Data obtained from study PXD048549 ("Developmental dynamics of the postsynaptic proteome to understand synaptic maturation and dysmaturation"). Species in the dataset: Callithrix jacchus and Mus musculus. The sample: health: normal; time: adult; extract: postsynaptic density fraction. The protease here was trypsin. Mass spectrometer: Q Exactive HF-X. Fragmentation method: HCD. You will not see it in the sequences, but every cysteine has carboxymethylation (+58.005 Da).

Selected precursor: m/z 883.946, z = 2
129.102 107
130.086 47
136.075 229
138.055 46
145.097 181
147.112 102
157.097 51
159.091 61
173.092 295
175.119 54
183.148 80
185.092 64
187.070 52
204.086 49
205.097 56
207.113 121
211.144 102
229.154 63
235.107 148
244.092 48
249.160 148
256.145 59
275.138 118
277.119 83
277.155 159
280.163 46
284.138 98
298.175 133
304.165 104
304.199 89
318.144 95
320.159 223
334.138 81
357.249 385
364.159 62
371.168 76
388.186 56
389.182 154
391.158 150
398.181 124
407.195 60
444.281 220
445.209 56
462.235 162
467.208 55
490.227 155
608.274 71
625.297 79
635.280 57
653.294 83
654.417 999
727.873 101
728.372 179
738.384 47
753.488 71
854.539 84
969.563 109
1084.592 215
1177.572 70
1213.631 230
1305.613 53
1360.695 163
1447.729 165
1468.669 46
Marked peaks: 654.417 y6, 357.249 y3, 173.092 b2, 1213.631 y11, 320.159 b3, 444.281 y4, 1084.592 y10, 145.097 a2, 1447.729 y13, 1360.695 y12, 389.182 b4-H2O, 235.107 int(FS), 298.175 int(TVP), 207.113 int(FS-CO), 969.563 y9, 129.102 y1-H2O, 147.112 y1, 211.144 int(PL), 854.539 y8, 277.119 int(FE), 183.148 int(PL-CO), 753.488 y7, 185.092 int(SP), 407.195 b4, 1305.613 b12-H2O, 157.097 int(SP-CO), 130.086 y1-NH3, 280.163 int(TVP-H2O)
Shortlist: {"TAFSFEDDTVPLSPLK": "99%"}
Modified residues: none
Formula: C81H123N17O27
Matched intensity: 59%
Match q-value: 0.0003
Protein match: Gamma-adducin isoform a (ADD3, U3C1U3)
Position in protein: 411-426
Protein's organism: Callithrix jacchus
Neutral mass: 1765.877 Da